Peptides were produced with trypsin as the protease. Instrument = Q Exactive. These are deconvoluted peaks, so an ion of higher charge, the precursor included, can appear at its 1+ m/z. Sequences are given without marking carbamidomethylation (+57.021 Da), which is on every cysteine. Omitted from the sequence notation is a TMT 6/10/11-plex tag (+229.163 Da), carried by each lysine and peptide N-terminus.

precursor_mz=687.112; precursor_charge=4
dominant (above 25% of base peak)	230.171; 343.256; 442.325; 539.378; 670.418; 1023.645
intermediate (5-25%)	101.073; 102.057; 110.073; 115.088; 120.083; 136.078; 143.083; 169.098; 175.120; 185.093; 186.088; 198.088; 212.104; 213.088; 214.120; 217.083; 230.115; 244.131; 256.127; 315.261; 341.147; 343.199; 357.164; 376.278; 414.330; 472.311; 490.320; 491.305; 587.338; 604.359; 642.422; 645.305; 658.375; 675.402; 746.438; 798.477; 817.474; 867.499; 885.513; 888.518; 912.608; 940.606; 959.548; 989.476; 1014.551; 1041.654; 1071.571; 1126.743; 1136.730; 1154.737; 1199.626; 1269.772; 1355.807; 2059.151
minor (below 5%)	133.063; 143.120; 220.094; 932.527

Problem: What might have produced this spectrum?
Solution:
1) LVPMQSEGQTQQTEAAAAANKN 0.99

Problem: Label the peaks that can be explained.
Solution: 133.063 [y1+], 490.320 [y2+], 604.359 [y3+], 675.402 [y4+], 746.438 [y5+], 817.474 [y6+], 888.518 [y7+], 959.548 [y8+], 343.256 [b1+], 442.325 [b2+], 539.378 [b3+], 670.418 [b4+], 798.477 [b5+], 885.513 [b6+], 1014.551 [b7+], 1071.571 [b8+], 1199.626 [b9+], 472.311 [y2-H2O+], 587.338 [y3-NH3+], 658.375 [y4-NH3+], 867.499 [b6-H2O+], 315.261 [a1+], 414.330 [a2+], 642.422 [a4+], 115.088 [int. AA-CO], 143.083 [int. AA], 186.088 [int. GQ], 212.104 [int. QT-H2O], 214.120 [int. AAA], 217.083 [int. SE], 230.115 [int. QT], 101.073 [immonium Q], 102.057 [immonium E], 230.171 [cleaved tag]

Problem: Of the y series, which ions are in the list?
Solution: y1, y2, y3, y4, y5, y6, y7 and y8.

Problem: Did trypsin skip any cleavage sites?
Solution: No cut occurred after K21, so the count is 1.

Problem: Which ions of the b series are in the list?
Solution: b1, b2, b3, b4, b5, b6, b7, b8 and b9.

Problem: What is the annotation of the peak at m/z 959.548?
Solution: m/z 959.548: y8+, the last 8 residues (AAAAANKN), charge 1+.